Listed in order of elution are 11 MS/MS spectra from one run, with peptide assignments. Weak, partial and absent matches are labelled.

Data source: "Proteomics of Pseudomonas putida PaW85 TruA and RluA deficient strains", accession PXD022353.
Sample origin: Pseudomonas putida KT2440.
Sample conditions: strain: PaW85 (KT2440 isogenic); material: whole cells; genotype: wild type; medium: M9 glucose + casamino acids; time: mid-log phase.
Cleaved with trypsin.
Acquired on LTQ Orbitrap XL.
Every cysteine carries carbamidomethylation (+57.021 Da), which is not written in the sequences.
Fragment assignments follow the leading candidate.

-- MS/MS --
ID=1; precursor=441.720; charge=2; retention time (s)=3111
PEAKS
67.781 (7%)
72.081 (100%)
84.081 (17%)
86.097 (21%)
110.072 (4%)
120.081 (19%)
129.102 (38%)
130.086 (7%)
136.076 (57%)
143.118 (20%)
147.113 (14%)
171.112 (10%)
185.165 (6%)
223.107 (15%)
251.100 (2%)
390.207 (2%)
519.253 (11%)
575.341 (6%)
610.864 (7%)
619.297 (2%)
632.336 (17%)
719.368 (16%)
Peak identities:
  390.207 y3
  519.253 y4
  632.336 y5
  719.368 y6
  251.100 b2
  223.107 a2
  86.097 immonium L/I
  136.076 immonium Y
Match: YSLEQSR 98%
Theoretical neutral mass: 881.4243 Da
Taxon: Pseudomonas putida
Neutral mass: 881.425 Da
Order not shown by the fragments: Q5-R7

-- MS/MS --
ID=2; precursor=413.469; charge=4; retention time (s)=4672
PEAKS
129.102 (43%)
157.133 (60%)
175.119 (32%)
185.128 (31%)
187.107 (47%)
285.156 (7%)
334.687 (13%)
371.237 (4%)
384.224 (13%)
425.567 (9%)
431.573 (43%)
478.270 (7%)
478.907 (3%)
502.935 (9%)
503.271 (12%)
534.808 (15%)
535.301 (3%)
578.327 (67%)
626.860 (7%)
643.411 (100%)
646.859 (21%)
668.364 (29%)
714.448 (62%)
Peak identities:
  175.119 y1
  371.237 y3
  478.270 y8++
  534.808 y9++
  578.327 y10++
  646.859 y11++
  431.573 y11+++
  502.935 y13+++
  503.271 y13+++ isotope
Match: GSDVHSLGRIEEPVR 99%
Theoretical neutral mass: 1649.8485 Da
Taxon: Pseudomonas putida
Neutral mass: 1649.847 Da
Order not shown by the fragments: G1-S2, D3-V4, G8-E12, P13-V14

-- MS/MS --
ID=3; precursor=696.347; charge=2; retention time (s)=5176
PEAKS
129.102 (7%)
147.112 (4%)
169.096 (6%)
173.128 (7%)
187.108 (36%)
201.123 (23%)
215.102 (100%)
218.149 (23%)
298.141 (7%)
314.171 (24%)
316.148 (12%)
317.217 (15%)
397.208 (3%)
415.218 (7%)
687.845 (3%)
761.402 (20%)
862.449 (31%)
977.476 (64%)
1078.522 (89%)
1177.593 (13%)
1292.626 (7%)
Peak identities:
  147.112 y1
  218.149 y2
  317.217 y3
  761.402 y7
  862.449 y8
  977.476 y9
  1078.522 y10
  1177.593 y11
  1292.626 y12
  215.102 b2
  314.171 b3
  415.218 b4
  129.102 y1-H2O
  201.123 y2-NH3
  397.208 b4-H2O
  187.108 a2
  298.141 DVT-H2O internal
  316.148 DVT internal
Match: VDVTDTTDEVVAK 99%
Theoretical neutral mass: 1390.6828 Da
Taxon: Pseudomonas putida
Neutral mass: 1390.679 Da
Order not shown by the fragments: T7-V10

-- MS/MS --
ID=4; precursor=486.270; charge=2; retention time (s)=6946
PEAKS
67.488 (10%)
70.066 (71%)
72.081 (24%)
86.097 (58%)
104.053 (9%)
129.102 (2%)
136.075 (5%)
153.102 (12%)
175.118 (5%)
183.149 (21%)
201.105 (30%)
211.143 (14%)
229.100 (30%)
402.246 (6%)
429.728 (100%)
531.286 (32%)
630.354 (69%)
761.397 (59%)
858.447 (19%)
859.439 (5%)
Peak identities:
  175.118 y1
  402.246 y3
  531.286 y4
  630.354 y5
  761.397 y6
  858.447 y7
  429.728 y7++
  211.143 b2
  183.149 a2
  201.105 PM-CO internal
  229.100 PM internal
  70.066 immonium P
  72.081 immonium V
  86.097 immonium L/I
  104.053 immonium M
Match: LPMVELNR 99%
Theoretical neutral mass: 970.5270 Da
Taxon: Pseudomonas putida
Neutral mass: 970.525 Da
Order not shown by the fragments: L6-N7

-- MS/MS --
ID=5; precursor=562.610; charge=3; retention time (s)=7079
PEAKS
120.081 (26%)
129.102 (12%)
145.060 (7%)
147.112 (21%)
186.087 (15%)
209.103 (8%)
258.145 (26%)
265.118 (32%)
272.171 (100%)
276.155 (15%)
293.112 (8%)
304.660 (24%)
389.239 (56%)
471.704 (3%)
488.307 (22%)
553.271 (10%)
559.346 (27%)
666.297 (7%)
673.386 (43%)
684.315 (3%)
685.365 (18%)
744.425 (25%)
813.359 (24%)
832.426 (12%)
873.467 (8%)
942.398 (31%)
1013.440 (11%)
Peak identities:
  147.112 y1
  276.155 y2
  389.239 y3
  488.307 y4
  559.346 y5
  673.386 y6
  744.425 y7
  873.467 y8
  145.060 b2
  258.145 b3
  553.271 b6
  684.315 b7
  813.359 b8
  942.398 b9
  471.704 b9++
  1013.440 b10
  129.102 y1-H2O
  666.297 b7-H2O
  186.087 AN internal
  209.103 AH internal
Match: SGIAHSMEEANAVLEK 99%
Theoretical neutral mass: 1684.8090 Da
Taxon: Pseudomonas putida
Neutral mass: 1684.808 Da
Order not shown by the fragments: S1-G2, A4-S6

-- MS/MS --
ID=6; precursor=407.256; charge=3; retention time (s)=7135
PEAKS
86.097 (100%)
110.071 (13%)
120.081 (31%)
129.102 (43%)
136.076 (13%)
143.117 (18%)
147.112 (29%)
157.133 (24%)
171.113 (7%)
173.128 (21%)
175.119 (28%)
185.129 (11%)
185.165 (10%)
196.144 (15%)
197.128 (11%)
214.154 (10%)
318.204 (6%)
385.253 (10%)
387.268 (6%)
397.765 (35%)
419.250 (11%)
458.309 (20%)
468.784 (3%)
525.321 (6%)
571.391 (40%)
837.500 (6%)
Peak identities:
  175.119 y1
  385.253 y3
  318.204 y5++
  837.500 y7
  419.250 y7++
  468.784 y8++
  525.321 y9++
  171.113 b2
  143.117 a2
  86.097 immonium L/I
  110.071 immonium H
Match: VALVTTHLPLR 99%
Theoretical neutral mass: 1218.7448 Da
Taxon: Pseudomonas putida
Neutral mass: 1218.746 Da
Order not shown by the fragments: V1-A2, H7-L8, P9-L10

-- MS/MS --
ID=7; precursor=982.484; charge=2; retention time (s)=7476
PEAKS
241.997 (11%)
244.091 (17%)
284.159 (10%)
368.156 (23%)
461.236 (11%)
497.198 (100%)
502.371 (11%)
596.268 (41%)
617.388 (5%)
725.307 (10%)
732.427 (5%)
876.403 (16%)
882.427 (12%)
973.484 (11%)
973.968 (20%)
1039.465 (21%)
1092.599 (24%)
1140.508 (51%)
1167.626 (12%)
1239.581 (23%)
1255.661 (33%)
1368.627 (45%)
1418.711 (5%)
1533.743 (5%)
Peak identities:
  502.371 y4
  617.388 y5
  732.427 y6
  1092.599 y9
  1255.661 y10
  1418.711 y11
  1533.743 y12
  882.427 y14++
  284.159 b3-H2O
  973.484 parent-H2O++
  973.968 parent-NH3++
Match: LSTEDYYNFVDDKKVK 99%
Theoretical neutral mass: 1962.9575 Da
Taxon: Pseudomonas putida
Neutral mass: 1962.953 Da
Order not shown by the fragments: L1-S2, T3-E4, N8-V10, K13-K16

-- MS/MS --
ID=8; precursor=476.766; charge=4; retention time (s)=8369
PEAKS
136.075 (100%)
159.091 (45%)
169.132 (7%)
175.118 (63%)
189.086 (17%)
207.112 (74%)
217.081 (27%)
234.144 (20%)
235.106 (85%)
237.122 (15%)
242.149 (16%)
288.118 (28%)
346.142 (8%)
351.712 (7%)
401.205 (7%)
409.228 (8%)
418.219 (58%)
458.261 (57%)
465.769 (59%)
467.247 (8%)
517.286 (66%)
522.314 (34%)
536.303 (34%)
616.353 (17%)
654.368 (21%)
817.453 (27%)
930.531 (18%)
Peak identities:
  175.118 y1
  351.712 y6++
  817.453 y7
  409.228 y7++
  930.531 y8
  465.769 y8++
  522.314 y9++
  654.368 y11++
  217.081 b2
  288.118 b3
  401.205 b4
  189.086 a2
  136.075 immonium Y
Match: SEALPVTYIIDDKGKVR 99%
Theoretical neutral mass: 1903.0415 Da
Taxon: Pseudomonas putida
Neutral mass: 1903.035 Da
Order not shown by the fragments: S1-E2, P5-V6, T7-Y8, D12-V16

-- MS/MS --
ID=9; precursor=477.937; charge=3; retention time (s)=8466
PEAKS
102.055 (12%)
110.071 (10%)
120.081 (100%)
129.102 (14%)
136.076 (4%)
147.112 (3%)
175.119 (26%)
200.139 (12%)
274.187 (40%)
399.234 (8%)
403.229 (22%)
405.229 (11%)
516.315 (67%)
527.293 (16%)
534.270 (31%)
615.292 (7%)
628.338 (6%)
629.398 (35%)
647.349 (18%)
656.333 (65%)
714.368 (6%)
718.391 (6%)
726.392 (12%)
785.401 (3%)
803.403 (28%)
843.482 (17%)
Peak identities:
  175.119 y1
  274.187 y2
  403.229 y3
  516.315 y4
  629.398 y5
  399.234 b3
  527.293 b4
  656.333 b5
  803.403 b6
  628.338 a5
  102.055 immonium E
  120.081 immonium F
Match: RLEQEFIIEVR 99%
Theoretical neutral mass: 1430.7882 Da
Taxon: Pseudomonas putida
Neutral mass: 1430.789 Da
Order not shown by the fragments: R1-E3

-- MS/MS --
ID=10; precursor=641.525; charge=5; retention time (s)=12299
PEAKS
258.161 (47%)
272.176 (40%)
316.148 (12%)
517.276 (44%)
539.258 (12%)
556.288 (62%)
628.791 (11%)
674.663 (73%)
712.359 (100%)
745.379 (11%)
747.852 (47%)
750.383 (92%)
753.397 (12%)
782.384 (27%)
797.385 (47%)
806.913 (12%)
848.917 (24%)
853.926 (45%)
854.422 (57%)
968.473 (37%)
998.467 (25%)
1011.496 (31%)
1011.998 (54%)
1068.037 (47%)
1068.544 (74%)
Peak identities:
  517.276 y5
  753.397 y7
  628.791 y11++
  747.852 y13++
  797.385 y14++
  853.926 y15++
  1011.496 y18++
  674.663 y18+++
  1068.037 y19++
  712.359 y19+++
  745.379 y20+++
  272.176 a2
  316.148 LSD internal
  854.422 y15++ isotope
  1011.998 y18++ isotope
  1068.544 y19++ isotope
Match: WLSANPDWVLSDILVTHHHNDHVGGVER 90%
Theoretical neutral mass: 3202.5697 Da
Taxon: Pseudomonas putida
Neutral mass: 3202.589 Da
Order not shown by the fragments: W1-W8, S11-I13, T16-H17, H18-D21, H22-V23, G24-R28

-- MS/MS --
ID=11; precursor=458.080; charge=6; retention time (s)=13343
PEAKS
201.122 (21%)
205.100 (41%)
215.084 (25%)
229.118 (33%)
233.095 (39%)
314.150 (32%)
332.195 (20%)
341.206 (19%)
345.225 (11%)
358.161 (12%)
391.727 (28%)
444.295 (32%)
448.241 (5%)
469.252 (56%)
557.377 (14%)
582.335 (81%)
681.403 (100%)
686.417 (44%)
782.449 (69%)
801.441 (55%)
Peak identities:
  332.195 y4
  469.252 y5
  582.335 y6
  681.403 y7
  341.206 y7++
  782.449 y8
  391.727 y8++
  448.241 y9-H2O++
  201.122 TV internal
  205.100 MT-CO internal
  215.084 MT-H2O internal
  229.118 EV internal
  233.095 MT internal
Match: GIPVDVHKEEGVSAAEVIMTVLHAGGK 60%
Neutral mass: 2742.436 Da